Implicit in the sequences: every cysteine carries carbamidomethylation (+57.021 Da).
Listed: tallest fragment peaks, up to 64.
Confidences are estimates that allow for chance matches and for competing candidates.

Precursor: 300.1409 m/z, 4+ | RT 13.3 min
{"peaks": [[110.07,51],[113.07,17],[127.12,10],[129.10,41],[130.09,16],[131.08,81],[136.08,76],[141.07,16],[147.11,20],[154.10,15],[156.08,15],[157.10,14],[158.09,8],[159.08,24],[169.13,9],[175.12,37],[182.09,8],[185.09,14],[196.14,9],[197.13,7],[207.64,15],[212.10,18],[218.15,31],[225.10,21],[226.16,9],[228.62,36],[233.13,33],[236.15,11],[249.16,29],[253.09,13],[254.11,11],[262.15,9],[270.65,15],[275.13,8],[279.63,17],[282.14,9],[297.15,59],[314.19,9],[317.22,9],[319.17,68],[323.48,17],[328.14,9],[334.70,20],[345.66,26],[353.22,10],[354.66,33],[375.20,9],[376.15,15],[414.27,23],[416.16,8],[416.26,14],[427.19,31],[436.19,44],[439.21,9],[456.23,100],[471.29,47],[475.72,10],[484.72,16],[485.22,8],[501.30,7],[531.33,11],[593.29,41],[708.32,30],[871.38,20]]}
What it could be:
  ASAPYN[+0.9840]HHGSR: 99%
Mods: deamidation on N6
Formula: C50H72N18O17
Error: +1.8 ppm
Protein's organism: Homo sapiens
Neutral mass: 1196.534 Da
Annotation:
imm. H	110.07
a2	131.08
imm. Y	136.08
b2-H2O	141.07
y1-NH3	158.09
b2	159.08
y1	175.12
b3-H2O	212.10
N[+0.9840]H-CO internal	225.10
y4²⁺	228.62
N[+0.9840]H internal	253.09
y2	262.15
HH internal	275.13
y5²⁺	297.15
y3	319.17
y8³⁺	323.48
y6-H2O²⁺	345.66
y6²⁺	354.66
PYN[+0.9840] internal	376.15
YN[+0.9840]H internal	416.16
y7-H2O²⁺	427.19
y7²⁺	436.19
y4-NH3	439.21
y4	456.23
y8-H2O²⁺	475.72
y8²⁺	484.72
y5	593.29
y6	708.32
y7	871.38

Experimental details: Origin (species): Homo sapiens. Proteins were cut into peptides with trypsin. Method used for fragmentation: HCD.